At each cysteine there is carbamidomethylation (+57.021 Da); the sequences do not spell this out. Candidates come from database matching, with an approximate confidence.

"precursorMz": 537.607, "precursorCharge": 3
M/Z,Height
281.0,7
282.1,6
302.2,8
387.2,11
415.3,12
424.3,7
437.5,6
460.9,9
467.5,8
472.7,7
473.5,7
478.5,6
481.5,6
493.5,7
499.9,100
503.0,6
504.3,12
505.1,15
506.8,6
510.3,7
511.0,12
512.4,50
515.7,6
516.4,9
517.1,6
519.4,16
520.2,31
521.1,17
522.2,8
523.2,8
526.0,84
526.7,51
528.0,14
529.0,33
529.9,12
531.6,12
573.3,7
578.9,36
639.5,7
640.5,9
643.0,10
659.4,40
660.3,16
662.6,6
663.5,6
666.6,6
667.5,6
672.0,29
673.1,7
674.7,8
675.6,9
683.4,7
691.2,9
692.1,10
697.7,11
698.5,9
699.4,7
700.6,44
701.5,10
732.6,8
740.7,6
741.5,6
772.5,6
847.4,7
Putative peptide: NPGWVHLSM(+15.99)GDLLR 95%
Elemental formula: C71H111N21O20S
Explained intensity: 28%
Assigned peaks: 499.9 is y13+++, 700.6 is y12++, 578.9 is y10++, 520.2 is b9++, 672.0 is y11++, 516.4 is y4, 460.9 is y8++, 467.5 is y12+++, 573.3 is y5

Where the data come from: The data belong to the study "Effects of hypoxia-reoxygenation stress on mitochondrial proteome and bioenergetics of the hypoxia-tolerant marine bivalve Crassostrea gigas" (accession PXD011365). Sample: Magallana gigas. Recorded for this sample: material: gill mitochondria; extract: phosphoprotein-enriched mitochondrial proteins. The proteins underwent trypsin digestion. The fragments were produced by CID. Fragment tolerance: 0.5 m/z.